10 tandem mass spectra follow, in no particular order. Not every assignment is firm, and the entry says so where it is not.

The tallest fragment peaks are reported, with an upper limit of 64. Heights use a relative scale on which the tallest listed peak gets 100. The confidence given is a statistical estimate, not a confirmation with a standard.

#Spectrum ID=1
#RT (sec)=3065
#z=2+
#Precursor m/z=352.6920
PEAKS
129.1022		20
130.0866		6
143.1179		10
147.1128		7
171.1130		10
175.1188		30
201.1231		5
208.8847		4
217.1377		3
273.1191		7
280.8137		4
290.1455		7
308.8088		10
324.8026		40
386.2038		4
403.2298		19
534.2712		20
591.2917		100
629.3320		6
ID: LGMAGQK
Assignment confidence: 98%
Monoisotopic mass: 703.3687 Da
Intensity explained: 63%
Protein's organism: Homo sapiens
Precursor neutral mass: 703.369 Da
Stretches of unproven order: A4-Q6
Interpreted peaks:
147.1128  y1
403.2298  y4
534.2712  y5
591.2917  y6
171.1130  b2
129.1022  y1-H2O
130.0866  y1-NH3
386.2038  y4-NH3
143.1179  a2

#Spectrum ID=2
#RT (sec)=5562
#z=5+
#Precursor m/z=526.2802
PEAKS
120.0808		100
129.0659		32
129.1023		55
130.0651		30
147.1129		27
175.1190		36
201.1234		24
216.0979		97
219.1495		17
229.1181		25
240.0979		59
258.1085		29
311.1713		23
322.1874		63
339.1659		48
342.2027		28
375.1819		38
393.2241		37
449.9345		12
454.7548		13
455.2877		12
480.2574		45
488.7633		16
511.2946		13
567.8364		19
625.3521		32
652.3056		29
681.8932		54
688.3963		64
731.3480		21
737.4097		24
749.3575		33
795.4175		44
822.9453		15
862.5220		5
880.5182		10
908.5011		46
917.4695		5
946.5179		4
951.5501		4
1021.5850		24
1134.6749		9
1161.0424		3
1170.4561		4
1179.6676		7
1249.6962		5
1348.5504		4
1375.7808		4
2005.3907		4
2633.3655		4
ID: EQVFPVDALHHKPGPLLPGDSAFR
Assignment confidence: 90%
Monoisotopic mass: 2626.3656 Da
Intensity explained: 40%
Protein's organism: Homo sapiens
Precursor neutral mass: 2626.365 Da
Stretches of unproven order: E1-Q2, V3-L17, G19-D20
Interpreted peaks:
175.1190  y1
322.1874  y2
393.2241  y3
480.2574  y4
652.3056  y6
749.3575  y7
375.1819  y7^2
258.1085  b2
731.3480  y7-H2O
240.0979  b2-H2O
339.1659  b3-H2O
120.0808  immonium F

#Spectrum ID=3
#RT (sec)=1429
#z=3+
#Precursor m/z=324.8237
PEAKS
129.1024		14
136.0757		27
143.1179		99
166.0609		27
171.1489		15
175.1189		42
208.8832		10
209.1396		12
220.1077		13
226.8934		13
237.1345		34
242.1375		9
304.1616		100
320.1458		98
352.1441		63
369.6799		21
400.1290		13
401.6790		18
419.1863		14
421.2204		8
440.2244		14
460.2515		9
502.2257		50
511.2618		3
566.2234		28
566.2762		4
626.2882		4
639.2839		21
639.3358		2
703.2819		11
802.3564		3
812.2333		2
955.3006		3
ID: AVVHM(+15.99)DER
Assignment confidence: 99%
Monoisotopic mass: 971.4495 Da
Intensity explained: 78%
Protein's organism: Homo sapiens
Precursor neutral mass: 971.449 Da
Stretches of unproven order: A1-V2
Interpreted peaks:
175.1189  y1
304.1616  y2
419.1863  y3
566.2234  y4
703.2819  y5
352.1441  y5^2
802.3564  y6
401.6790  y6^2
502.2257  y4-CH4SO
639.2839  y5-CH4SO
320.1458  y5-CH4SO^2
369.6799  y6-CH4SO^2
143.1179  a2
209.1396  int(VH-CO)
237.1345  int(VH)
400.1290  int(HM(+15.99)D)

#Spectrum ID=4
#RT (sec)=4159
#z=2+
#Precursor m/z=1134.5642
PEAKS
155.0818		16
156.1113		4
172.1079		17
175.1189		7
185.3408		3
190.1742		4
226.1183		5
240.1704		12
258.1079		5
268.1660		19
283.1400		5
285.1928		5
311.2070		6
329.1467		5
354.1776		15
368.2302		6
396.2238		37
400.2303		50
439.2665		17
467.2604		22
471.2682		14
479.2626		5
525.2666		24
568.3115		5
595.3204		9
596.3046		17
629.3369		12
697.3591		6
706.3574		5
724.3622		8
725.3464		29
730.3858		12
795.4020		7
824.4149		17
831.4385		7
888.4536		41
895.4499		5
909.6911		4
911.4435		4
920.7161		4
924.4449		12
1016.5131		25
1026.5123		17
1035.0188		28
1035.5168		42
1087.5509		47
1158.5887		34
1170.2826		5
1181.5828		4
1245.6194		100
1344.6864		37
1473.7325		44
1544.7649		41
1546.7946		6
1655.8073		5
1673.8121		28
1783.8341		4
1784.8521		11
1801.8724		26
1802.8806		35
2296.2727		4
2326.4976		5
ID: AGAPGIQEAEVSAAQGTTGTAPGAR
Assignment confidence: 99%
Monoisotopic mass: 2267.1142 Da
Intensity explained: 86%
Protein's organism: Homo sapiens
Precursor neutral mass: 2267.114 Da
Stretches of unproven order: A1-A3, P4-G5, G19-T20, P22-A24
Interpreted peaks:
175.1189  y1
400.2303  y4
471.2682  y5
629.3369  y7
730.3858  y8
831.4385  y9
888.4536  y10
1016.5131  y11
1087.5509  y12
1158.5887  y13
1245.6194  y14
1344.6864  y15
1473.7325  y16
1544.7649  y17
1673.8121  y18
1801.8724  y19
1035.0188  y22^2
354.1776  b5
467.2604  b6
595.3204  b7
724.3622  b8
795.4020  b9
924.4449  b10
1181.5828  b13
1655.8073  y18-H2O
1784.8521  y19-NH3
1026.5123  y22-NH3^2
706.3574  b8-H2O
172.1079  a3
439.2665  a6
155.0818  int(PG)
226.1183  int(GAP)
258.1079  int(QE)
268.1660  int(PGI)
283.1400  int(GAPG)
329.1467  int(QEA)
396.2238  int(PGIQ)
525.2666  int(PGIQE)
596.3046  int(PGIQEA)
1035.5168  y22^2+i
1802.8806  y19+i

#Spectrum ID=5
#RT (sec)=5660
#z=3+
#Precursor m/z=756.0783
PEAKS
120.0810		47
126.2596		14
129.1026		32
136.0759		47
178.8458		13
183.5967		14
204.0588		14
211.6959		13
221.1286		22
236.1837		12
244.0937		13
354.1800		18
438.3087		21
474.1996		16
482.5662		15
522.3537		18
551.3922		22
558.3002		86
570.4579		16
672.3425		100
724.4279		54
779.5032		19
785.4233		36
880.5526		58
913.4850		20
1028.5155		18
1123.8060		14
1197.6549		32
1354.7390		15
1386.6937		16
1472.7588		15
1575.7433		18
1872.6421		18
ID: KPVILEVTPGGFDQINPATNR
Assignment confidence: 90%
Monoisotopic mass: 2265.2117 Da
Intensity explained: 51%
Protein's organism: Homo sapiens
Precursor neutral mass: 2265.213 Da
Stretches of unproven order: K1-I4, E6-V7, P9-F12, P17-R21
Interpreted peaks:
558.3002  y5
672.3425  y6
785.4233  y7
913.4850  y8
1028.5155  y9
438.3087  b4
551.3922  b5
779.5032  b7
880.5526  b8
244.0937  int(DQ)
474.1996  int(PGGFD)
120.0810  immonium F

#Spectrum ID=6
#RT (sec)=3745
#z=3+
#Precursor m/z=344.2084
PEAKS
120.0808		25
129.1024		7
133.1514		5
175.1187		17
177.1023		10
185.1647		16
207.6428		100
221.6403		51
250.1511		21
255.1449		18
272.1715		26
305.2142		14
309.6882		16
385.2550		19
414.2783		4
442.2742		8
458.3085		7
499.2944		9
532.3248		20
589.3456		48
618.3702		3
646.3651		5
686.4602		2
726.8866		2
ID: VDVKGIFPR
Assignment confidence: 65%
Precursor neutral mass: 1029.603 Da
Interpreted peaks:
175.1187  y1
272.1715  y2
532.3248  y4
589.3456  y5
442.2742  b4
221.6403  b4^2
499.2944  b5
250.1511  b5^2
255.1449  y2-NH3
120.0808  immonium F

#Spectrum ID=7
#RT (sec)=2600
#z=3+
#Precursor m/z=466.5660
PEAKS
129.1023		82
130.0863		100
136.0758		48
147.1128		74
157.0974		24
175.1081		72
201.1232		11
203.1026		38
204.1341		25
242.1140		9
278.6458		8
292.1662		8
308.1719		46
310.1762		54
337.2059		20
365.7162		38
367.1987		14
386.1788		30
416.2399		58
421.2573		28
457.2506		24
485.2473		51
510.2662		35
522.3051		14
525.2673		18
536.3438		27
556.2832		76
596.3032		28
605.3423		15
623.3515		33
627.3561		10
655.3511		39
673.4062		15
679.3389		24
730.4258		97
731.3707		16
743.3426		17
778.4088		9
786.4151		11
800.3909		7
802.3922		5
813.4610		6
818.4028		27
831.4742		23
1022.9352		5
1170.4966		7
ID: RDNVAVM(+15.99)ATGYGK
Assignment confidence: 99%
Monoisotopic mass: 1396.6769 Da
Intensity explained: 48%
Protein's organism: Homo sapiens
Precursor neutral mass: 1396.676 Da
Stretches of unproven order: R1-N3, T9-G10
Interpreted peaks:
147.1128  y1
204.1341  y2
367.1987  y3
525.2673  y5
596.3032  y6
743.3426  y7
386.1788  b3
485.2473  b4
556.2832  b5
278.6458  b5^2
655.3511  b6
802.3922  b7
129.1023  y1-H2O
130.0863  y1-NH3
679.3389  y7-CH4SO
778.4088  y8-CH4SO
457.2506  a4
627.3561  a6
136.0758  immonium Y

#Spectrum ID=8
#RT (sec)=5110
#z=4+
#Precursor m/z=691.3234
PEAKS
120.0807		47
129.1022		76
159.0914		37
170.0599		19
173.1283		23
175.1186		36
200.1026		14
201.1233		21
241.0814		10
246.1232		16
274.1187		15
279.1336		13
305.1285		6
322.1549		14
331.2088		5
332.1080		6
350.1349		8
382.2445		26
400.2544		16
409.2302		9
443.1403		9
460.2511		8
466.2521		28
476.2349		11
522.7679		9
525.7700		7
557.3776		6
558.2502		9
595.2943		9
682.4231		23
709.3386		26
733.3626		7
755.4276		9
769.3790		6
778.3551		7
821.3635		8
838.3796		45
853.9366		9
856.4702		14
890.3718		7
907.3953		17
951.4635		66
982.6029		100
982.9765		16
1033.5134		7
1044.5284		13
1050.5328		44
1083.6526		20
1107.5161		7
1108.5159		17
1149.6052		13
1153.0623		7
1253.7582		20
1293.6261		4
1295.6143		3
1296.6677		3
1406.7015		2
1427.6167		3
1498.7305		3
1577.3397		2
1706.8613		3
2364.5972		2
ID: WYKDGQEVEESDFVVLENEGPHR
Assignment confidence: 99%
Monoisotopic mass: 2761.2620 Da
Intensity explained: 43%
Protein's organism: Homo sapiens
Precursor neutral mass: 2761.264 Da
Stretches of unproven order: W1-Q6, V8-E10, S11-D12, P21-H22
Interpreted peaks:
175.1186  y1
409.2302  y3
466.2521  y4
595.2943  y5
709.3386  y6
838.3796  y7
951.4635  y8
476.2349  y8^2
1050.5328  y9
525.7700  y9^2
1149.6052  y10
1296.6677  y11
1498.7305  y13
778.3551  b6
907.3953  b7
1033.5134  y9-NH3
890.3718  b7-NH3
322.1549  a2
332.1080  int(ESD)
350.1349  int(SDF)
120.0807  immonium F
159.0914  immonium W

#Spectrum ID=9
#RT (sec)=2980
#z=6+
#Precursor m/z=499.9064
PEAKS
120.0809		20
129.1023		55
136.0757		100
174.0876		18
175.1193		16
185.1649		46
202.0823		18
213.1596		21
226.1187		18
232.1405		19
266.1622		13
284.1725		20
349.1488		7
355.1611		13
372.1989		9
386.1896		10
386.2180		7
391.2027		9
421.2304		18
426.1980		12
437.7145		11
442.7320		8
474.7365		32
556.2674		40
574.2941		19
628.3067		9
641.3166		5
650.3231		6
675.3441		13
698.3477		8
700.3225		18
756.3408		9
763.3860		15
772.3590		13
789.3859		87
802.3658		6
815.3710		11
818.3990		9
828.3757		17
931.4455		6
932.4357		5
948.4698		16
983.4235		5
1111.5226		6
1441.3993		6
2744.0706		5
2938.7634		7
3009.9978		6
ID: NSSYVHGGVDASGKPQEAVYGQNDIHHK
Assignment confidence: 90%
Monoisotopic mass: 2993.4016 Da
Intensity explained: 49%
Protein's organism: Homo sapiens
Precursor neutral mass: 2993.395 Da
Stretches of unproven order: N1-S2, S3-K14, P15-E17, A18-V19, G21-Q22, N23-I25, H27-K28
Interpreted peaks:
284.1725  y2
421.2304  y3
763.3860  y6
948.4698  y8
474.7365  y8^2
1111.5226  y9
556.2674  y9^2
641.3166  y11^2
818.3990  y14^2
202.0823  b2
129.1023  y1-H2O
266.1622  y2-H2O
437.7145  y7-NH3^2
931.4455  y8-NH3
174.0876  a2
349.1488  int(YGQ)
355.1611  int(PQE)
426.1980  int(PQEA)
136.0757  immonium Y

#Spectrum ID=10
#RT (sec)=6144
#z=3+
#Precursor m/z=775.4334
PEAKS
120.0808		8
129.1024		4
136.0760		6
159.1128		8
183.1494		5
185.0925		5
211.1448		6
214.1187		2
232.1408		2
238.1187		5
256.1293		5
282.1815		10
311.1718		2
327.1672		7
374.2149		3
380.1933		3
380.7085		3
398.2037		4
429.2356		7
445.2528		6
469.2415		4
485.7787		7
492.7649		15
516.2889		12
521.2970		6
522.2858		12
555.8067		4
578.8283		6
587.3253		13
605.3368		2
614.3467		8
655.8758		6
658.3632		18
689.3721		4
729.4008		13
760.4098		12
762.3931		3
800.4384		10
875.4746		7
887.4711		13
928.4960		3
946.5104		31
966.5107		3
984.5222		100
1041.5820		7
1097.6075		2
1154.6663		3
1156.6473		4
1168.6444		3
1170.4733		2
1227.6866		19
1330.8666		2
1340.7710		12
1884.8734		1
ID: TKSSYKAFAAIPTNTLLLEQK
Assignment confidence: 50%
Next best: TKSSYKAFAIAPTNTLLLEQK 10%
These differ by one swap of neighbours.
Precursor neutral mass: 2323.278 Da
Interpreted peaks (first sequence):
1156.6473  y10
578.8283  y10^2
1340.7710  y12
984.5222  b9
492.7649  b9^2
1168.6444  b11
129.1024  y1-H2O
1041.5820  y9-H2O
521.2970  y9-H2O^2
966.5107  b9-H2O
282.1815  int(AIP)
120.0808  immonium F
136.0760  immonium Y

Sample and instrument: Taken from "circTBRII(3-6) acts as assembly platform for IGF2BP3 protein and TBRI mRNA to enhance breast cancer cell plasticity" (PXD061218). The biological source of the sample is Homo sapiens. Sample conditions: strain: MDA-MB-231; material: cell lysate; extract: RNA pull-down with biotinylated antisense probe, on-bead tryptic digest. Proteins were proteolysed with trypsin. Tandem mass spectra were obtained on Orbitrap Exploris 480 by means of HCD fragmentation.